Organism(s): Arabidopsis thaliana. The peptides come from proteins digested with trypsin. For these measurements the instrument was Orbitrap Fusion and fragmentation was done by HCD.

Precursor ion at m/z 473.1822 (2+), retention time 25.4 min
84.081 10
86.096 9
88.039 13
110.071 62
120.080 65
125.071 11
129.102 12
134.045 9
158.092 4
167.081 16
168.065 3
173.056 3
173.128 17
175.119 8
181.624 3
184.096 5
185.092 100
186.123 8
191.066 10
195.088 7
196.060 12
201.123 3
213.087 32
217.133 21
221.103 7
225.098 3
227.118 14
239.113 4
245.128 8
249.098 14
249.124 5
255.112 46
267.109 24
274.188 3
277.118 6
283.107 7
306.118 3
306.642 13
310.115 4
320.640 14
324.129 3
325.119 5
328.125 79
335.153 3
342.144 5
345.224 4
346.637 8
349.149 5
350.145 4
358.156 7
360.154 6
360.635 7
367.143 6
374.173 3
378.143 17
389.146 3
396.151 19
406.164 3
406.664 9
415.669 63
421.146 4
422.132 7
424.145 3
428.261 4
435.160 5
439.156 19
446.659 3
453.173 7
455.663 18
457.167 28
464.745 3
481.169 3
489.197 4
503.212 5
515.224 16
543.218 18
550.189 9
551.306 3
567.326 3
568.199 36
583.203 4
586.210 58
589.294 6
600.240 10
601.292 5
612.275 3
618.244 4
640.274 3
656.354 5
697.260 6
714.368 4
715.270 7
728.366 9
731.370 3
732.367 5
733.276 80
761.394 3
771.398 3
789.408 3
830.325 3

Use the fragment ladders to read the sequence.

A precursor at m/z 473.1822 with charge 2+ means a neutral mass of 944.350 Da.

For the y series, read from the C-terminus and start from water plus a proton (19.018):
y1 134.045: +115.027 = D
y2 191.066: +57.021 = G
y3 328.125: +137.059 = H
y4 457.167: +129.042 = E
y5 586.210: +129.043 = E
y6 733.276: +147.066 = F
y7 830.325: +97.049 = P
Step from the last y ion to MH+: 115.03 = D

b ladder (N-terminus first), start = proton (1.007):
b2 213.087: +212.080 = a gap (could be D + P, in either order)
b3 360.154: +147.067 = F
b4 489.197: +129.043 = E
b5 618.244: +129.047 = E
MH+ - H2O - last b ion: 309.10 = a gap of unknown composition

Assigned peptide DPFEEHGD, theoretical mass 944.351 Da.

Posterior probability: 0.99
Fragment ions: [(88.039, "a1"), (110.071, "imm(H)"), (120.080, "imm(F)"), (134.045, "y1"), (173.056, "y2-H2O"), (185.092, "a2"), (191.066, "y2"), (195.088, "int(HG)"), (213.087, "b2"), (217.133, "int(PF-CO)"), (239.113, "int(EH-CO)"), (245.128, "int(PF)"), (249.098, "int(EH-H2O)"), (249.124, "int(FE-CO)"), (267.109, "int(EH)"), (277.118, "int(FE)"), (306.118, "int(EHG-H2O)"), (310.115, "y3-H2O"), (324.129, "int(EHG)"), (328.125, "y3"), (342.144, "b3-H2O"), (360.154, "b3"), (367.143, "y6++"), (374.173, "int(PFE)"), (378.143, "int(EEH-H2O)"), (396.151, "int(EEH)"), (406.664, "b7++"), (415.669, "y7++"), (439.156, "y4-H2O"), (453.173, "int(EEHG)"), (457.167, "y4"), (489.197, "b4"), (503.212, "int(PFEE)"), (543.218, "int(FEEH)"), (568.199, "y5-H2O"), (586.210, "y5"), (618.244, "b5"), (640.274, "int(PFEEH)"), (715.270, "y6-H2O"), (733.276, "y6"), (830.325, "y7")]